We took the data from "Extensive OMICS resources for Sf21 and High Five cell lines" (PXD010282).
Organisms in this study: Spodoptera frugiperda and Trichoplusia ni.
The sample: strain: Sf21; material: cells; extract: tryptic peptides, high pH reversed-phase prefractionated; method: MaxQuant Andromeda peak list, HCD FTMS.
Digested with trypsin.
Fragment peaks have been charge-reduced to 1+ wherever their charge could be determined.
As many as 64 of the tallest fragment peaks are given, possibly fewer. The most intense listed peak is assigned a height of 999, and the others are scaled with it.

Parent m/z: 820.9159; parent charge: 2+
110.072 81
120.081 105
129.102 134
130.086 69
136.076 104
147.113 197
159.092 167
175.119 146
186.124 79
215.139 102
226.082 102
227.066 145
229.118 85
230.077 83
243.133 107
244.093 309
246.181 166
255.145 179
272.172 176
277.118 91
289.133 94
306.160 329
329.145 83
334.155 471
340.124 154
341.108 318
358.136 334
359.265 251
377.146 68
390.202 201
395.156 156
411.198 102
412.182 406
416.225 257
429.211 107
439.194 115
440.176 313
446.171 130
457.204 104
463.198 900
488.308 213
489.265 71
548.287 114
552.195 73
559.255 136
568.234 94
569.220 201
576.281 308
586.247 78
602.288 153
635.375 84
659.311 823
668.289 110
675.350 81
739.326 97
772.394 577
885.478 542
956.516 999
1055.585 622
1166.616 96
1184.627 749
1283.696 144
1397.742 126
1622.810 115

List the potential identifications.
QDNVEVALLGGEGSPR (0.99)

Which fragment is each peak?
- y1, 175.12
- b2-H2O, 226.08
- b2-NH3, 227.07
- internal-VE, 229.12
- internal-DN, 230.08
- b2, 244.09
- y2-NH3, 255.15
- y2, 272.17
- internal-DNV, 329.15
- b3-H2O, 340.12
- b3-NH3, 341.11
- b3, 358.14
- y4, 416.23
- a4, 429.21
- b4-H2O, 439.19
- b4-NH3, 440.18
- b4, 457.20
- b5-H2O, 568.23
- b5-NH3, 569.22
- b5, 586.25
- y6, 602.29
- y7, 659.31
- b6-NH3, 668.29
- b7-NH3, 739.33
- y8, 772.39
- y9, 885.48
- y10, 956.52
- y11, 1055.59
- y12-H2O, 1166.62
- y12, 1184.63
- y13, 1283.70
- y14, 1397.74

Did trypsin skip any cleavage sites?
None present.